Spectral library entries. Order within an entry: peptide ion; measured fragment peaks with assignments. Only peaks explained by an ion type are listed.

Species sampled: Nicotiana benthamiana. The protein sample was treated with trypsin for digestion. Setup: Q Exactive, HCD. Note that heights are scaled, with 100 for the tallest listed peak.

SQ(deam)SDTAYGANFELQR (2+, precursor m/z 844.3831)
175.1190	12	y1
189.0874	11	a2
199.0730	9	b2-H2O
217.0820	24	b2
286.1025	17	b3-H2O
304.1145	20	b3
416.2647	11	y3
520.1904	12	b5
591.2198	10	b6
806.4156	19	y6
877.4515	23	y7
934.4741	89	y8
1079.5244	9	y9-H2O
1097.5342	100	y9
1168.5830	58	y10
1269.6276	21	y11
1471.6904	24	y13
Assignment confidence: firm

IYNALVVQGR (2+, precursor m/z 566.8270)
157.1326	2	internal-AL-CO
158.0922	7	y1-NH3
175.1188	9	y1
185.1273	2	internal-AL
186.0868	6	internal-NA
213.1588	2	internal-LV
228.1337	4	internal-VQ
232.1398	5	y2
249.1592	50	a2
277.1539	20	b2
278.1129	10	internal-YN
299.1709	8	internal-NAL
349.1502	12	internal-YNA
360.1982	8	y3
391.1972	19	b3
398.2420	4	internal-NALV
434.2405	4	a4
445.2101	3	b4-NH3
459.2665	38	y4
462.2347	12	b4
558.3358	55	y5
575.3184	3	b5
671.4186	52	y6
742.4554	36	y7
839.4718	7	y8-NH3
856.4980	100	y8
1002.5389	6	y9-NH3
1019.5624	23	y9
Assignment confidence: firm

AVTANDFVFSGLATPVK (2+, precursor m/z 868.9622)
169.1331	9	internal-PV-CO
171.1125	33	b2
173.0918	20	internal-TA
173.1281	8	internal-VT-CO
197.1277	10	internal-PV
201.1232	9	internal-VT
230.0767	6	internal-ND
254.1493	24	b3-H2O
272.1581	29	b3
287.1349	8	internal-TAN
301.1142	6	internal-AND
325.1855	19	b4-H2O
329.1818	11	internal-SGLA
343.2325	56	y3
377.1445	10	internal-NDF
402.1593	21	internal-TAND
439.2288	6	b5-H2O
444.2806	27	y4
515.3195	11	y5
555.2455	11	b6-NH3
572.2662	7	b6
685.4260	21	y7
772.4556	32	y8
901.5090	7	y9-H2O
919.5239	100	y9
1018.5917	59	y10
1165.6597	36	y11
1280.6794	27	y12
1394.7257	34	y13
1395.7310	34	y13 M+1
1465.7637	15	y14
1466.7605	16	y14 M+1
1566.8019	13	y15
Assignment confidence: firm